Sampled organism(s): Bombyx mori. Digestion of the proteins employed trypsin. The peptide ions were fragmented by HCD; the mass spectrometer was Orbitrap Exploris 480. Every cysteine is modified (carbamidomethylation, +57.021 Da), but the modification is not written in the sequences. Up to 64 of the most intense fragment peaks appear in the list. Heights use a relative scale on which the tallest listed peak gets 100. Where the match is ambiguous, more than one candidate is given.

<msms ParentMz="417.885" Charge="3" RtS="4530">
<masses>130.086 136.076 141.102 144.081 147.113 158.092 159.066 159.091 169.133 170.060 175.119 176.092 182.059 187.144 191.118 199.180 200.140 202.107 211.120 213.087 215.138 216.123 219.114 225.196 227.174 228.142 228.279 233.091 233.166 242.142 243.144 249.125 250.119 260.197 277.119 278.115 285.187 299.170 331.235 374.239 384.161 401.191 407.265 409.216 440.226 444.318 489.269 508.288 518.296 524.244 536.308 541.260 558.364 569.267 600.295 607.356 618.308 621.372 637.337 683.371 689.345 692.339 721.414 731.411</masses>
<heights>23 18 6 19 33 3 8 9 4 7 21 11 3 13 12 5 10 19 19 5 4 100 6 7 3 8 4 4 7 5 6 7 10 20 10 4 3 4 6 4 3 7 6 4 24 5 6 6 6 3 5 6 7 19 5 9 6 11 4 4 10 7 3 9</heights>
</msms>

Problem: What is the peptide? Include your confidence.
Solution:
#1 ARPDEFEFLK, 99%

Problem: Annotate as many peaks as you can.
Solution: [(130.086, "y1-NH3"), (147.113, "y1"), (211.120, "b2-NH3"), (260.197, "y2"), (407.265, "y3"), (440.226, "b4"), (518.296, "y4-H2O"), (536.308, "y4"), (569.267, "b5"), (683.371, "y5")]